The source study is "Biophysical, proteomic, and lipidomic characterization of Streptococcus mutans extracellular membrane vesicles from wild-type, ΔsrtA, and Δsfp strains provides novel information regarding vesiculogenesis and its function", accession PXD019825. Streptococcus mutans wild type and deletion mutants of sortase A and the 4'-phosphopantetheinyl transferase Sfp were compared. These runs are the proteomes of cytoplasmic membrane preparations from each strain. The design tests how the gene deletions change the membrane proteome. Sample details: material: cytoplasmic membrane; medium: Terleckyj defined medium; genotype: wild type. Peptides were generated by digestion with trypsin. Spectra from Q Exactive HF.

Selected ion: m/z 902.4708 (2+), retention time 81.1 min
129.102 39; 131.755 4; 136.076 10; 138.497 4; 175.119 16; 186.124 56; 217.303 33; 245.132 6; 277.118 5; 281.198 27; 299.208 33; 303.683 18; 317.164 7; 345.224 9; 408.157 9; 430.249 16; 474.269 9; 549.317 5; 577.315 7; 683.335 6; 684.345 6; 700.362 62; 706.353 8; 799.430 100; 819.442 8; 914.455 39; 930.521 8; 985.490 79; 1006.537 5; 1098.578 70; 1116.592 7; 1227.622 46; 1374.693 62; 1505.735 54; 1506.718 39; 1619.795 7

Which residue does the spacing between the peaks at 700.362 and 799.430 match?
The step is 99.068; valine (V) has residue mass 99.068 and matches it.

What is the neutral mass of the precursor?
The neutral mass is 1802.927 Da, from (m/z − 1.00728) × 2.

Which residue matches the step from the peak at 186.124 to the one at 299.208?
A gap of 113.084 fits leucine or isoleucine (L/I), residue mass 113.084.

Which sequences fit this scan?
* GKIMFEIADVPEEVAR | almost certain, 99%

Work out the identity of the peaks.
y1+ (175.12); b2+ (186.12); internal IM (245.13); internal FE (277.12); b3-H2O+ (281.20); b3+ (299.21); y3+ (345.22); internal MFE (408.16); b4+ (430.25); y4+ (474.27); a5+ (549.32); b5+ (577.32); y6-NH3+ (683.34); y6+ (700.36); b6+ (706.35); y7+ (799.43); b7+ (819.44); y8+ (914.46); y9+ (985.49); y10+ (1098.58); y11+ (1227.62); y12+ (1374.69); y13+ (1505.74)

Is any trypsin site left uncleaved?
It contains 1, located after K2.

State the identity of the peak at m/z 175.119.
The peak at m/z 175.119 comes from y1+, that is, the last residue (R), charge 1+.

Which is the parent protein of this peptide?
Large ribosomal subunit protein uL16 (rplP, Q8DS20), residues 100 to 115.